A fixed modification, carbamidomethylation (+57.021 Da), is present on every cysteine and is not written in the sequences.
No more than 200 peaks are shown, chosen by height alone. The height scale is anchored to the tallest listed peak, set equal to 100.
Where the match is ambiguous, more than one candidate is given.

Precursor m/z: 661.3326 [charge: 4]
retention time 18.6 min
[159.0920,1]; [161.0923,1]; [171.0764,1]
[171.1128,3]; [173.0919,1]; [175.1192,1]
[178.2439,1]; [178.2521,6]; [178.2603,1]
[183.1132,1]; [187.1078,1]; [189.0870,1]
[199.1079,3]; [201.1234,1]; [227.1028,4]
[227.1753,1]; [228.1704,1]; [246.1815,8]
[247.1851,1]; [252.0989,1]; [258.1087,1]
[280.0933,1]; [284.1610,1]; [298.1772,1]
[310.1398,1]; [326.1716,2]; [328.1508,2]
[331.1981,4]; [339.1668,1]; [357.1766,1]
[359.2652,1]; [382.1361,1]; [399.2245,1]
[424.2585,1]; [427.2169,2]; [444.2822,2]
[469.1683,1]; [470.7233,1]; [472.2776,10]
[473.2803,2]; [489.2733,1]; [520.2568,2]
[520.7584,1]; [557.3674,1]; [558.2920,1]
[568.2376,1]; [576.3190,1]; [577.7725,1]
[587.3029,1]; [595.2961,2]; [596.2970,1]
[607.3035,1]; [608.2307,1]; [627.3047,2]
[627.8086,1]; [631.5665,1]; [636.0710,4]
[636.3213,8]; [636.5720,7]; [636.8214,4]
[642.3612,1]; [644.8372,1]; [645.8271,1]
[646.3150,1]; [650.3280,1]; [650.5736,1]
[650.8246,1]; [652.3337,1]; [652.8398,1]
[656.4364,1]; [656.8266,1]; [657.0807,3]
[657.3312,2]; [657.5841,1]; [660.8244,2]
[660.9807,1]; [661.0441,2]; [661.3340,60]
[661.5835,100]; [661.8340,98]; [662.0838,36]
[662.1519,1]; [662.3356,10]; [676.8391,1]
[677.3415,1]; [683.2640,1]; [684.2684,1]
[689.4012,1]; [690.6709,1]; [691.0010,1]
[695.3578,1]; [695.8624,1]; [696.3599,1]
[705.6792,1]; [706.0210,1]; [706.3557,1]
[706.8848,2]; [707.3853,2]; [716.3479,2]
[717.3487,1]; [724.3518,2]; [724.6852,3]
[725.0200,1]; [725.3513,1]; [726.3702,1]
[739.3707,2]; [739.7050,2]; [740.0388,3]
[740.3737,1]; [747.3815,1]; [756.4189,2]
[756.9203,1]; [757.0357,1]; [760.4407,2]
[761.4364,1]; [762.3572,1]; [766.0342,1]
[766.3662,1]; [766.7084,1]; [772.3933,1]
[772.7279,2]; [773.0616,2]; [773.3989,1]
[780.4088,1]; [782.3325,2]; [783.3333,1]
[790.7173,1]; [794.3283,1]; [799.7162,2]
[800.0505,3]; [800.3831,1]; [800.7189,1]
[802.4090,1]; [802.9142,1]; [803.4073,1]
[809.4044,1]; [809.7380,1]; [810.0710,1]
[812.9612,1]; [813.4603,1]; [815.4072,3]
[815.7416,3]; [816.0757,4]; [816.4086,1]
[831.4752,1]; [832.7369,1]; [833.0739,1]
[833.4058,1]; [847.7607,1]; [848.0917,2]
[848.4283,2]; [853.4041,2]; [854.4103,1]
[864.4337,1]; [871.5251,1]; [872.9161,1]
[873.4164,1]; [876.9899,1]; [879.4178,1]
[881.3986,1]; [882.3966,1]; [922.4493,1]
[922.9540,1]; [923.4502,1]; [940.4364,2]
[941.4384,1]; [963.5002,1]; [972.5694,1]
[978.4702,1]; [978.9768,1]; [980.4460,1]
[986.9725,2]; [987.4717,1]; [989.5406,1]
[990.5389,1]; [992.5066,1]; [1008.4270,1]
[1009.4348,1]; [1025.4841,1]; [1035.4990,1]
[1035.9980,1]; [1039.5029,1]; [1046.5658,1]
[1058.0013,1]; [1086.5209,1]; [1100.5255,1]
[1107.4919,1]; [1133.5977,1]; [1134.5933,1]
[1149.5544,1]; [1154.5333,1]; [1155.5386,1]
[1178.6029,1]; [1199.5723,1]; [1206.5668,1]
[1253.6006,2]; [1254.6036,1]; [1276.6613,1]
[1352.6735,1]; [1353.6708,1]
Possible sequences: {"M[Oxidation]ISRTPEVTCVVVDVSHEDPEVK": "70%", "MISRTP[Oxidation]EVTCVVVDVSHEDPEVK": "20%"}
Measured neutral mass: 2641.301 Da
Assigned peaks (top candidate): y2-H2O 228.1704, y2 246.1815, y2 iso1 247.1851, b3-CH4SO 284.1610, internal TPE-H2O 310.1398, internal PEV 326.1716, internal TPE 328.1508, internal HED 382.1361, internal TPEV 427.2169, internal SHED 469.1683, y8 2+ 470.7233, y4 472.2776, y4 iso1 473.2803, y9 2+ 520.2568, y9 2+ iso1 520.7584, y10 2+ 577.7725, y5 587.3029, y21 4+ 596.2970, y11 2+ 627.3047, y11 2+ iso1 627.8086, p-H2O 4+ 656.8266, p-H2O 4+ iso1 657.0807, p-H2O 4+ iso2 657.3312, p-H2O 4+ iso3 657.5841, y12 2+ 676.8391, y12 2+ iso1 677.3415, y6 716.3479, y6 iso1 717.3487, y13 2+ 726.3702, b21 3+ 799.7162, b21 3+ iso1 800.0505, b21 3+ iso2 800.3831, b21 3+ iso3 800.7189, b22 3+ 832.7369, b22 3+ iso1 833.0739, b22 3+ iso2 833.4058, y7 853.4041, y7 iso1 854.4103, y8 940.4364, y8 iso1 941.4384, y9 1039.5029, y10 1154.5333, y10 iso1 1155.5386, y11 1253.6006, y11 iso1 1254.6036, y12 1352.6735, y12 iso1 1353.6708

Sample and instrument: Source organism: Homo sapiens. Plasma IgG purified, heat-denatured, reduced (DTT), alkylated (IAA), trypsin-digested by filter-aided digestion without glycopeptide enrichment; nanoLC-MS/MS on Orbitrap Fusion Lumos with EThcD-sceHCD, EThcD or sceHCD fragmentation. Sample conditions: material: blood plasma IgG; clinical group: healthy control. The peptides come from proteins digested with trypsin. Which instrument and fragmentation? Orbitrap Fusion Lumos and HCD.